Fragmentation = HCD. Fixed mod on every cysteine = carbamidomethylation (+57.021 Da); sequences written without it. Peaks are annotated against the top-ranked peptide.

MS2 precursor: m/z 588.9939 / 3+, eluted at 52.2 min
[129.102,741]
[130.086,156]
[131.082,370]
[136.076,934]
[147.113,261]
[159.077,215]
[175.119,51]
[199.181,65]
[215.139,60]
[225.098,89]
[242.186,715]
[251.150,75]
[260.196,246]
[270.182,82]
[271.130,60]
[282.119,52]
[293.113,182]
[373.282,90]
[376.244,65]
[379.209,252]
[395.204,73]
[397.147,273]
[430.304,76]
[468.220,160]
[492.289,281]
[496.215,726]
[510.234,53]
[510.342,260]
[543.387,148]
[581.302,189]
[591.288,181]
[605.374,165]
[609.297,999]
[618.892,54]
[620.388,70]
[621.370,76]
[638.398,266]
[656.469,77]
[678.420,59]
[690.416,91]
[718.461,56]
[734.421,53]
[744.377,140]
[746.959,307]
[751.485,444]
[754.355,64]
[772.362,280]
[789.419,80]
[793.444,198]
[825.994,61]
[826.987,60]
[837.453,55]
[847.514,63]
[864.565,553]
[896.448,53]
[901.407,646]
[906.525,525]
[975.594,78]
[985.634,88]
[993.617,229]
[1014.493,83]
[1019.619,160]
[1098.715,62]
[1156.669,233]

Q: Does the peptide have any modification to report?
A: No, there is none to report.

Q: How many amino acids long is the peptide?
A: 15 residues in total.

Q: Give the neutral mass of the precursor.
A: M = (m/z − 1.00728) × 3 = 1763.960 Da.

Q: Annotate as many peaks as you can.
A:
ion	m/z
y1 +K	147.113
y2 +L	260.196
y3 +I	373.282
y4 +H	510.342
y5 +Q	638.398
y6 +L	751.485
y6²⁺	376.244
y7 +L	864.565
y8 +E	993.617
y9 +Y	1156.669
b2 +HS	225.098
b3 +G	282.119
b4 +D	397.147
b5 +V	496.215
b6 +L	609.297
b7 +Y	772.362
b8 +E	901.407
b9 +L	1014.493
y1-H2O	129.102
y1-NH3	130.086
y2-H2O	242.186
y5-NH3	621.370
y8-H2O	975.594
b6-H2O	591.288
b7-H2O	754.355
b13-H2O²⁺	744.377
a5	468.220
a6	581.302
internal HI	251.150
internal YE	293.113
internal LQH	379.209
immonium Y	136.076

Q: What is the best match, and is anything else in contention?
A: HSGDVLYELLQHILK
Posterior probability: 0.99

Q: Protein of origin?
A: Transcription factor ETV6 (ETV6, P41212), residues 108 to 122.

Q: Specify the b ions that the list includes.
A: b2, b3, b4, b5, b6, b7, b8 and b9.

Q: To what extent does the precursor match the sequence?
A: A theoretical m/z of 588.9929 puts the error at +1.6 ppm.

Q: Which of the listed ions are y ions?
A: y1, y2, y3, y4, y5, y6, y7, y8 and y9.